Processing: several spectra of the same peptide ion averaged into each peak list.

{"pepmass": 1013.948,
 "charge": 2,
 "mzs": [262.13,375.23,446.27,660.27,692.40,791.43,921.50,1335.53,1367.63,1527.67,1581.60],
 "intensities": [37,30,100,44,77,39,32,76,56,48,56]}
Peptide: Q(pyro)LFQC(cam)DEDC(cam)GVFVALDK (0.90)
PTMs: cyclisation to pyroglutamate on Q1, carbamidomethylation on C5 and carbamidomethylation on C9
Formula: C88H131N21O30S2
Monoisotopic mass: 2025.8812 Da
Marked peaks:
mz,ion
262.13,y(2)
375.23,y(3)
446.27,y(4)
692.40,y(6)
791.43,y(7)
1367.63,y(12)
1527.67,y(13)
660.27,b(5)
1335.53,b(11)
1581.60,b(13)

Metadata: Origin (species): Rattus norvegicus. Fragmentation used: CID. Fragment m/z values are accurate only to about 0.5.